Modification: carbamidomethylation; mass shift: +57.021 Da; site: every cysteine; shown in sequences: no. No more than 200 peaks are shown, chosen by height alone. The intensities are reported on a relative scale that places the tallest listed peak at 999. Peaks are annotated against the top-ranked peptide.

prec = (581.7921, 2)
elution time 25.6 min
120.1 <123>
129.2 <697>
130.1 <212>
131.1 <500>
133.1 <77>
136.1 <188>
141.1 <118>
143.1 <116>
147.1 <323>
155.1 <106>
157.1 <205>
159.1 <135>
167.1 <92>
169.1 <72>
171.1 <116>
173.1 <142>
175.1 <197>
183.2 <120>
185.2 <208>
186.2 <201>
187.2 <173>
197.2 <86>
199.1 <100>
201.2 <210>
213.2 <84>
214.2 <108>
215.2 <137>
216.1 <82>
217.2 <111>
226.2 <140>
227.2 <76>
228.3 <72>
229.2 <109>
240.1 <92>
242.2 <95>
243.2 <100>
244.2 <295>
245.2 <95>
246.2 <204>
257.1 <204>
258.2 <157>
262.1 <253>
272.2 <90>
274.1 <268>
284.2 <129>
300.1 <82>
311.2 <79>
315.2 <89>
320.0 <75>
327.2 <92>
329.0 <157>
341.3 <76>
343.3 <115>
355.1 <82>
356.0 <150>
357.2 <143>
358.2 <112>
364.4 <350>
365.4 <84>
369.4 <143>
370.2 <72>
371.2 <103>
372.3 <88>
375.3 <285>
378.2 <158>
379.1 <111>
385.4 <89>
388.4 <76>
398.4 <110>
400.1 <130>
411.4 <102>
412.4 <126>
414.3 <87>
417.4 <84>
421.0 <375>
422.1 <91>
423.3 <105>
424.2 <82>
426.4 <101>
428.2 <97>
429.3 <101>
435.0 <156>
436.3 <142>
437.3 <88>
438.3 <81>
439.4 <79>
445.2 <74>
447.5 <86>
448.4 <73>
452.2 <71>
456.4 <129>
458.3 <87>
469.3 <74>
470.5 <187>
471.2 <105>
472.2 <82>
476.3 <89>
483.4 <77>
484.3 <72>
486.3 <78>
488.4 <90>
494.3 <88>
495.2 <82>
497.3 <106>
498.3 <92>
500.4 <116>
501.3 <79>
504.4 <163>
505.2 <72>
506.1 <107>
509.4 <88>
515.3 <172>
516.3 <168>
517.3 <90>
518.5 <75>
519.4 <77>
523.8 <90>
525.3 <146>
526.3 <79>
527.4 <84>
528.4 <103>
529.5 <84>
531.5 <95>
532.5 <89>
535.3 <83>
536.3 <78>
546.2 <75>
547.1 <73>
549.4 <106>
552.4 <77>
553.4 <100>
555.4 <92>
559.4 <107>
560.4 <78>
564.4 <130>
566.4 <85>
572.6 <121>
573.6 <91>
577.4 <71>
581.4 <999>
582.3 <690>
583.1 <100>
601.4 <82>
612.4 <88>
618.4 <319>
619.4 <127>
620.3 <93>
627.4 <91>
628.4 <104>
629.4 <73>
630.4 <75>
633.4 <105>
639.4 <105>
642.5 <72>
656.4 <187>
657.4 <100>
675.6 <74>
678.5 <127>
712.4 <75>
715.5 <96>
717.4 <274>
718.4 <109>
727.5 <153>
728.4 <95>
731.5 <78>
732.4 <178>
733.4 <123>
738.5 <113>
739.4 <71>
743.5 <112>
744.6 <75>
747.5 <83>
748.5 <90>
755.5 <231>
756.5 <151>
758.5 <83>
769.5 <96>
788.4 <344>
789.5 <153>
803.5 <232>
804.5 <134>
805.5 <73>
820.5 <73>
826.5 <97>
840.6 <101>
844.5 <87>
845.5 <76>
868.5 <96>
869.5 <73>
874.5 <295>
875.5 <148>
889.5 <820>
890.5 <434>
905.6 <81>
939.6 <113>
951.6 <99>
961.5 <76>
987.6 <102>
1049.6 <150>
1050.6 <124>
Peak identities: y1 at 147.1, y2 at 262.1, y3 at 375.3, y4 at 504.4, y5 at 618.4, y6 at 717.4, y7 at 788.4, y8 at 889.5, y9 at 1049.6, b2 at 274.1, y1-H2O at 129.2, y2-H2O at 244.2, b4-H2O at 428.2, a2 at 246.2, y5 isotope at 619.4, y6 isotope at 718.4, y7 isotope at 789.5, y8 isotope at 890.5, y9 isotope at 1050.6
Candidates, best first:
1. LCTAVNEIDK (confidence 0.99)
Elemental formula: C48H83N13O18S
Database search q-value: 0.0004
Protein: Arginine kinase (A0A913Y1U4)
Measured neutral mass: 1161.570 Da
Order taken from the database: none

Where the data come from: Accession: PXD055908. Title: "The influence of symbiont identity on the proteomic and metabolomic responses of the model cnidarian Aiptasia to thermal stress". Origin (species): Exaiptasia diaphana. Proteolysis was carried out with trypsin. MS2 spectra: HCD, acquired on Orbitrap Fusion Lumos. Low-resolution MS/MS; allow 0.5 m/z on fragment masses.